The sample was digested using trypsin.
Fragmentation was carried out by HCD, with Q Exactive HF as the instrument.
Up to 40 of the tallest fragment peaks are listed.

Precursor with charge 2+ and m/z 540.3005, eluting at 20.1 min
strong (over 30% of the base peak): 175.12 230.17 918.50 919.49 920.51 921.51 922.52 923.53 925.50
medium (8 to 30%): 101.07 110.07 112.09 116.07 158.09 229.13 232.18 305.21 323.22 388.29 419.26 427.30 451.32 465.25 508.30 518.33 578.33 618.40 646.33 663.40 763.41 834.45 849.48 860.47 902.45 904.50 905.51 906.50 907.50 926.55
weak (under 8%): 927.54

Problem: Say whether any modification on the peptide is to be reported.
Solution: Yes. To report: a TMTpro tag on the N-terminus and carbamidomethylation on C1.

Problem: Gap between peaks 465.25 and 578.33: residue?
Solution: With a residue mass of 113.08, leucine or isoleucine (L/I) matches the gap of 113.08.

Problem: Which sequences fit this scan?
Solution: [TMTpro]-C[Carbamidomethyl]IQGAAR - 98%

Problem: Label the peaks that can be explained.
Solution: Q immonium 101.07 | R-NH3 immonium 112.09 | y1-NH3 158.09 | y1 175.12 | y2-NH3 229.13 | whole tag 305.21 | b1 465.25 | b2 578.33 | b4 763.41 | b5 834.45

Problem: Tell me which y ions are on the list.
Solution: y1.

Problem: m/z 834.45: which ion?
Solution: m/z 834.45 is due to b5, that is, the first 5 residues (CIQGA), charge 1+.

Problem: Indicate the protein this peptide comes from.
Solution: Non-specific lipid-transfer protein 1 (LTP1, Q42589), residues 76 to 82 (not unique: other genes encoding it, 2).

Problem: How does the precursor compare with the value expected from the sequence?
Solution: m/z calculated: 540.3012. Resulting error: -1.3 ppm.